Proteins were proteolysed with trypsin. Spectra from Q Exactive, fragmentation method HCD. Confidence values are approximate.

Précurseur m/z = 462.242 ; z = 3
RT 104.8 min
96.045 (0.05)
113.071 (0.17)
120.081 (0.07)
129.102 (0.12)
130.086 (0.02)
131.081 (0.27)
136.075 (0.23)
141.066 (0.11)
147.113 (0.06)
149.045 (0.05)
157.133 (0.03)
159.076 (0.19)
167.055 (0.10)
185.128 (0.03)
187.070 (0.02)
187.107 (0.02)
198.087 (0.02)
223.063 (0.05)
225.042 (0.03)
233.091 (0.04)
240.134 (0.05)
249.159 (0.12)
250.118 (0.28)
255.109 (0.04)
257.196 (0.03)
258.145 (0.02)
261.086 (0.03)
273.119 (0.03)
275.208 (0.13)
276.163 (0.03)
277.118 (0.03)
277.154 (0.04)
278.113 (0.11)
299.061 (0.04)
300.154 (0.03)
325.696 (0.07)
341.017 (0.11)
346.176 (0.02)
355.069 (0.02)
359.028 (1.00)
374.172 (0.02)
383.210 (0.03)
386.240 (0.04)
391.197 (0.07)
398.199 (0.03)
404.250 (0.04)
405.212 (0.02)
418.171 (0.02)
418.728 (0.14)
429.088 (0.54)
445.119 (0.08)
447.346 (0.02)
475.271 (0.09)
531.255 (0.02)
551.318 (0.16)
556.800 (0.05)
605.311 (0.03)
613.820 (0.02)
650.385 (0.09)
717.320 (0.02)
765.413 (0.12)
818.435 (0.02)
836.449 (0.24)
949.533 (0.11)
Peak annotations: [(250.118, "internal-NY-28"), (131.081, "a2"), (836.449, "y7"), (136.075, "imm Y"), (159.076, "b2"), (551.318, "y4"), (418.728, "y7^2"), (275.208, "y2"), (249.159, "internal-YL-28"), (129.102, "y1-18"), (765.413, "y6"), (278.113, "internal-NY"), (949.533, "y8"), (141.066, "b2-18"), (650.385, "y5"), (475.271, "y8^2"), (120.081, "imm F"), (325.696, "y5^2"), (391.197, "internal-NYL"), (147.113, "y1"), (556.800, "y9^2"), (240.134, "internal-EK-18"), (404.250, "y3"), (277.154, "internal-YL"), (255.109, "b3-18"), (386.240, "y3-18"), (605.311, "y10-17^2"), (157.133, "internal-LA-28"), (277.118, "internal-FE"), (383.210, "y6^2"), (257.196, "y2-18"), (300.154, "internal-LAD"), (185.128, "internal-LA"), (276.163, "y4^2"), (273.119, "b3"), (613.820, "y10^2"), (531.255, "b5-18"), (130.086, "y1-17"), (418.171, "b4-18"), (187.070, "internal-AD"), (717.320, "b7-18"), (258.145, "internal-EK"), (818.435, "y7-18"), (405.212, "internal-FEK")]
Best match: GTNYLADVFEKK
Confidence in the match: confident, 99%
Elemental formula: C63H97N15O20; Calculated mass: 1383.7034 Da; Share of listed intensity explained: 59%; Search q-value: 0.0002; Measured neutral mass: 1383.704 Da